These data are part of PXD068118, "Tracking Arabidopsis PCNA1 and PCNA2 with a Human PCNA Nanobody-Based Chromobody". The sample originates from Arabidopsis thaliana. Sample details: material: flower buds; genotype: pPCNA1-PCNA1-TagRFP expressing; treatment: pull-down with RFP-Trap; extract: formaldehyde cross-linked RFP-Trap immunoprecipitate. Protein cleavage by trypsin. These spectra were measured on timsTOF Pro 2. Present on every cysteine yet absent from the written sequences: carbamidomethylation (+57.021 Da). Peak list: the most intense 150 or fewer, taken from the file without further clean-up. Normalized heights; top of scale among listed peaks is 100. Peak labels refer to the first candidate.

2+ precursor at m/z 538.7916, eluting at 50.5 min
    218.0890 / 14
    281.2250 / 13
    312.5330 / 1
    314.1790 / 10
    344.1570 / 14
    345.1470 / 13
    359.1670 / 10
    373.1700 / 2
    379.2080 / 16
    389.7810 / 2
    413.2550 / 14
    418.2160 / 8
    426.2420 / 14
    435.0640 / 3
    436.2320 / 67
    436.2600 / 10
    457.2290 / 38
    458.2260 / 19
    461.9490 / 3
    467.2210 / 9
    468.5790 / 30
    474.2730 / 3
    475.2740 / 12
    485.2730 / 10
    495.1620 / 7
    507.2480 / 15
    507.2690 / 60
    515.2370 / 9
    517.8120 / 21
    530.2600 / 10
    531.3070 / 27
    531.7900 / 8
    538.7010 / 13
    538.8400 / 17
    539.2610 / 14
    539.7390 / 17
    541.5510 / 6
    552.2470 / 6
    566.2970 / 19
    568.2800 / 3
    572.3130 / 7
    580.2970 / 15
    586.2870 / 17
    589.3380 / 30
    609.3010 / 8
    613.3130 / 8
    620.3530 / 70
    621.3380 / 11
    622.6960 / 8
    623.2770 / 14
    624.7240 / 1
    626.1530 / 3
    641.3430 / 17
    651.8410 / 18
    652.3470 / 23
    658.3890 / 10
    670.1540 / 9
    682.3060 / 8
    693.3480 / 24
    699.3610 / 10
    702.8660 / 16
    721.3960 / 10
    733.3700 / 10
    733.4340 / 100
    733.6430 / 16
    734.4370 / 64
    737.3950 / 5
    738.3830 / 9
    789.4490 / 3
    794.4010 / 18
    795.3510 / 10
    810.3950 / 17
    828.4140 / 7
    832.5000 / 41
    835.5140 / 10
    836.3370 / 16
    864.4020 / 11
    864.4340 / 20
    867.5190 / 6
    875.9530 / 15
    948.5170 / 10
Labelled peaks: y3 +FGR = 379.2080 | y4 +G = 436.2320 | y5 +A = 507.2690 | y6 +I = 620.3530 | y7 +L = 733.4340 | y8 +V = 832.5000 | b4 = 457.2290 | b6 +IA = 641.3430 | y4-H2O = 418.2160 | y7 iso1 = 734.4370
Best candidate: DEVLIAGFGR
Posterior probability: 99%
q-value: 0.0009
Precursor neutral mass: 1075.569 Da